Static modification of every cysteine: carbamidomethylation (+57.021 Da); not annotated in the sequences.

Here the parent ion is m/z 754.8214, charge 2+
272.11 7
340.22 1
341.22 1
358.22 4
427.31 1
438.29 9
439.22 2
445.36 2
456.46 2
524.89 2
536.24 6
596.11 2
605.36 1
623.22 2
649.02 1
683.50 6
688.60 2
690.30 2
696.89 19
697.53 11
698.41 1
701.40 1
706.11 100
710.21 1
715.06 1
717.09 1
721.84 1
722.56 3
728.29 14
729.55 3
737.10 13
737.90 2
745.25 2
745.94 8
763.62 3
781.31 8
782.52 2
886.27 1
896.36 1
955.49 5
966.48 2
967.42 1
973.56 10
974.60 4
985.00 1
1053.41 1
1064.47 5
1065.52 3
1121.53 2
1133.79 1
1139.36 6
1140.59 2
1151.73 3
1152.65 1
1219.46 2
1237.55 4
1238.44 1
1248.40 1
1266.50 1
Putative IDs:
- GGKDSPADSASPS[Phospho]PR [95%]
Mods: phosphorylation on S13
Calculated monoisotopic mass: 1507.6304 Da
Backbone bonds with an ion: 6 of 14
Precursor neutral mass: 1507.628 Da
Residues the ladder does not order: K3-D4, P6-D8, S9-S11, P12-S13, P14-R15
Peak labels:
y2: 272.11
b4: 358.22
y4-H3PO4: 438.29
b5: 445.36
y4: 536.24
y7-H3PO4: 683.50
y13++: 697.53
parent-H3PO4++: 706.11
b8: 728.29
parent-H2O++: 745.94
y7: 781.31
b11-H2O: 955.49
y10-H3PO4: 966.48
b11: 973.56
b11 iso1: 974.60
y10: 1064.47
y10 iso1: 1065.52
b13-H3PO4: 1139.36
y11: 1151.73
y11 iso1: 1152.65
b13: 1237.55
b13 iso1: 1238.44

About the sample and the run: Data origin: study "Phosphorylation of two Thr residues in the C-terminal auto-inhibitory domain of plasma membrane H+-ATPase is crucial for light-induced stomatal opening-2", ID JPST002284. The material is from Arabidopsis thaliana. Sample details: material: guard cell protoplasts; extract: phosphopeptide enrichment (HAMMOC titania). Proteins were digested with trypsin. Measurements were performed with LTQ Orbitrap as the instrument. Fragment masses are of low resolution, good to about 0.5 m/z.